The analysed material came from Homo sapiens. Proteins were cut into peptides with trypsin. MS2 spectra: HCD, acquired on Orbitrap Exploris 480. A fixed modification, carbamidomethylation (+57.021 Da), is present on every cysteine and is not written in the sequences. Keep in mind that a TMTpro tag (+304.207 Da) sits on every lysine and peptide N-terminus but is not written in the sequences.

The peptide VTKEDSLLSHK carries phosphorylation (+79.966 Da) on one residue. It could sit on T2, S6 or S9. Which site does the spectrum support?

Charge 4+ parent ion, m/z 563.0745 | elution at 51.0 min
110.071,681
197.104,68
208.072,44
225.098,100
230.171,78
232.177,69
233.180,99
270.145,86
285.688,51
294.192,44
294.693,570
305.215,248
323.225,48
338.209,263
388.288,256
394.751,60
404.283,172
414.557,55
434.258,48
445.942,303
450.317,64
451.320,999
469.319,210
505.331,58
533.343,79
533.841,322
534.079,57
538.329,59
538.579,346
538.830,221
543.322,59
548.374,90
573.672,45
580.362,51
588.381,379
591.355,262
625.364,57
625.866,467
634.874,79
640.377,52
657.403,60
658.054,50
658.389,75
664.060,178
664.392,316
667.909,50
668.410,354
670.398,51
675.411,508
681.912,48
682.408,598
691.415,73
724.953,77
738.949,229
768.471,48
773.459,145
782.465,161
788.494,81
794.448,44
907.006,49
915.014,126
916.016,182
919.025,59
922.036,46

The modification is located at S6, i.e. VTKEDS(+79.97)LLSHK. Agreement with y(3)++ at 338.209, y(3) at 675.411 and y(4) at 788.494 is found for S6 but not for S9. On the basis of b(3)++ at 469.319, b(4)++ at 533.841 and b(5)++ at 591.355, the site that fits is S6, not T2.

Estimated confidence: 0.99
Identified fragments:
* 110.071 = immonium H
* 197.104 = int SH-CO
* 225.098 = int SH
* 294.693 = y(2)++
* 305.215 = cleaved tag
* 338.209 = y(3)++
* 394.751 = y(4)++
* 404.283 = b(1)
* 451.320 = y(1)
* 469.319 = b(3)++
* 505.331 = b(2)
* 533.841 = b(4)++
* 538.579 = prec-H3PO4++++
* 538.830 = prec-H3PO4++++ M+1
* 543.322 = y(7)-H3PO4++
* 588.381 = y(2)
* 591.355 = b(5)++
* 625.866 = b(6)-H3PO4++
* 657.403 = y(3)-H2O
* 658.389 = y(3)-NH3
* 675.411 = y(3)
* 682.408 = b(7)-H3PO4++
* 738.949 = b(8)-H3PO4++
* 782.465 = b(9)-H3PO4++
* 788.494 = y(4)